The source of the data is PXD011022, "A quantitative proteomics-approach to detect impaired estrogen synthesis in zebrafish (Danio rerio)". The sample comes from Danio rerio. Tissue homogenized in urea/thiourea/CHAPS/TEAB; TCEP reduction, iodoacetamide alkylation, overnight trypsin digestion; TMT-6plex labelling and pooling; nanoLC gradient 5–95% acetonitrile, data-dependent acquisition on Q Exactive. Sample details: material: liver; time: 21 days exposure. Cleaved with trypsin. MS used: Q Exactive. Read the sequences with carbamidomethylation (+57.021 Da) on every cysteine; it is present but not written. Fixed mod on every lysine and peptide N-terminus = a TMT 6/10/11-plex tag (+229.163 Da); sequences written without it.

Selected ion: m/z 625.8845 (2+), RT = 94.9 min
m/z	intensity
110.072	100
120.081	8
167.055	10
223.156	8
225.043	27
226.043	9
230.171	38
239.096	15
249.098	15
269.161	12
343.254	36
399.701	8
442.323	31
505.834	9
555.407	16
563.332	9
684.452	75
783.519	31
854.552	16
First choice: LVLEVAQHL
ID confidence: 99%
Elemental formula: C55[13C]4H100N13[15N]O15
Mass error: -4.2 ppm
Explained intensity: 75%
Bonds covered: 7 of 8
Source protein: ATP synthase subunit beta (atp5f1b, A8WGC6)
Residues: 84-92
Termini: one end was not made by the enzyme
Labelled peaks: 110.072 imm. H | 230.171 intact tag | 269.161 y2 | 343.254 b1 | 442.323 b2 | 555.407 b3 | 684.452 b4 | 783.519 b5 | 854.552 b6